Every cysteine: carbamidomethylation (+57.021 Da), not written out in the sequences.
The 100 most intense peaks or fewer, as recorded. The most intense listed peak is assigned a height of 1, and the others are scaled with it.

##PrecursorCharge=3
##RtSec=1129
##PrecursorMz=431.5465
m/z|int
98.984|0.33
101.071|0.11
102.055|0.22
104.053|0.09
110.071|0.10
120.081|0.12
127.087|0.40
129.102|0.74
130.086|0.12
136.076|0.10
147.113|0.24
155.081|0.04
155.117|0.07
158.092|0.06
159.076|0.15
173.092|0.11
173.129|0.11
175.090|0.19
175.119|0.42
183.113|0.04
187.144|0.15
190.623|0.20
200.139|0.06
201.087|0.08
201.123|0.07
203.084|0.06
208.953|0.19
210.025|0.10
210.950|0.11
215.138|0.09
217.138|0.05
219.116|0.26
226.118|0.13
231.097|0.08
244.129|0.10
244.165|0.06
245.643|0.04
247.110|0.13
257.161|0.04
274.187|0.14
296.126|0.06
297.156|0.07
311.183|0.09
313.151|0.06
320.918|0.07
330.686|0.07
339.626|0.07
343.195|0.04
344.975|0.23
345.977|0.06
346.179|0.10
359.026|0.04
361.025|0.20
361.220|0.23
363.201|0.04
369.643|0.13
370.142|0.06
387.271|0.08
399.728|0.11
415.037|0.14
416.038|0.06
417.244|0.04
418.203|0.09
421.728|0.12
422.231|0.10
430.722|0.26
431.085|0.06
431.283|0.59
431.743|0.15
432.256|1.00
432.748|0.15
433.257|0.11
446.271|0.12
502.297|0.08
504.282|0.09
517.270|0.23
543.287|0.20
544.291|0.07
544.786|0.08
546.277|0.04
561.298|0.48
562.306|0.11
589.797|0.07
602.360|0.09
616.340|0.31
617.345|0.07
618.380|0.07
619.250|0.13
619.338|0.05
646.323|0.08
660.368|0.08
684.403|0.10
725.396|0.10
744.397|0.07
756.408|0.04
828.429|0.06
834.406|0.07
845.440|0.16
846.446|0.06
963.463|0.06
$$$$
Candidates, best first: {"NSKECLEASVR": 0.99}
Elemental formula: C51H89N17O20S; Calculated mass: 1291.6190 Da; Mass error: -1.1 ppm; Explained intensity: 17%; Cleavages seen: 9 of 10; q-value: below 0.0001; Source protein: 26S proteasome non-ATPase regulatory subunit 5 (100121384, A0A7M7G656); Position in protein: 198-208; Species: Nasonia vitripennis; Precursor neutral mass: 1291.618 Da; Residues the ladder does not order: E7-A8
Interpreted peaks: 102.055 is Imm-E; 158.092 is y1-NH3; 175.119 is y1; 257.161 is y2-NH3; 274.187 is y2; 313.151 is b3-NH3; 361.220 is y3; 543.287 is y5-H2O; 544.291 is y5-H2O M+1; 546.277 is y9^2+; 561.298 is y5; 562.306 is y5 M+1; 589.797 is y10^2+; 619.250 is b5; 834.406 is y7; 963.463 is y8
Probable co-eluting peptide: M[Oxidation]VVVGEGR (2+), giving 247.110 is b2; 346.179 is b3; 418.203 is y4; 517.270 is y5; 616.340 is y6

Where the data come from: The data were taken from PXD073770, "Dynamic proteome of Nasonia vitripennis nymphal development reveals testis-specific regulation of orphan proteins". The sample is from Nasonia vitripennis. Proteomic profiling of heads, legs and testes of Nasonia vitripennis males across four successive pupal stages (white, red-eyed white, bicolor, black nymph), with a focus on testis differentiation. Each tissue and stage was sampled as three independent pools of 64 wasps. The proteins were cleaved with trypsin. Instrument: Q Exactive HF.